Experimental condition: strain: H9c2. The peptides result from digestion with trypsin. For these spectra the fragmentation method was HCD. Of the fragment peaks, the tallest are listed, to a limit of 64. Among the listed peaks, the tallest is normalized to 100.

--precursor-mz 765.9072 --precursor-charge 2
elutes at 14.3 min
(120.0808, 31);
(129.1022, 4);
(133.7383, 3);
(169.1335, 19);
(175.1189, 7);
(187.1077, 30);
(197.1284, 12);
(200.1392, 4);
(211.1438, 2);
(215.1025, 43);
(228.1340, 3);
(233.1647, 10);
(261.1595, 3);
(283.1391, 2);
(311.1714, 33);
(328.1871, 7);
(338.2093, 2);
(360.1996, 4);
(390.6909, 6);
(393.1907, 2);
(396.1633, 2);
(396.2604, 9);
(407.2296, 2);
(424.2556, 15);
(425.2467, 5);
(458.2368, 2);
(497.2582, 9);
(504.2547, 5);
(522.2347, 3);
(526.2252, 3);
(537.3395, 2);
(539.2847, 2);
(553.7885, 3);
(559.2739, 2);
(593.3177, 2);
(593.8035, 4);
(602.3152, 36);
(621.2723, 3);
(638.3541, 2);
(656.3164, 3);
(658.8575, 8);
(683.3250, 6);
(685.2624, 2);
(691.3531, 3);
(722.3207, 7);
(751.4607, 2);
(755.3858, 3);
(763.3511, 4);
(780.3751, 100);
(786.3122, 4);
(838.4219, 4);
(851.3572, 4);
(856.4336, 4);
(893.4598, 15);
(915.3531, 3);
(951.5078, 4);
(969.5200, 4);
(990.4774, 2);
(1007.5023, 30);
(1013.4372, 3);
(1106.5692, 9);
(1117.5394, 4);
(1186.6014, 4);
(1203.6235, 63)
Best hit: DVLPVNLPGEHGQR
Confidence in the match: low
Not ruled out: DVIPVNLPGEHGQR (low)
Observed mass: 1529.800 Da
Explained peaks, assuming the first:
175.1189	y1
360.1996	y3
497.2582	y4
683.3250	y6
780.3751	y7
390.6909	y7²⁺
893.4598	y8
1007.5023	y9
504.2547	y9²⁺
1106.5692	y10
553.7885	y10²⁺
1203.6235	y11
602.3152	y11²⁺
658.8575	y12²⁺
215.1025	b2
328.1871	b3
638.3541	b6
763.3511	y7-NH3
990.4774	y9-NH3
1186.6014	y11-NH3
593.8035	y11-NH3²⁺
407.2296	b4-H2O
187.1077	a2
169.1335	PV-CO internal
197.1284	PV internal
200.1392	NL-CO internal
211.1438	LP internal
228.1340	NL internal
311.1714	PVN internal
424.2556	LPVN internal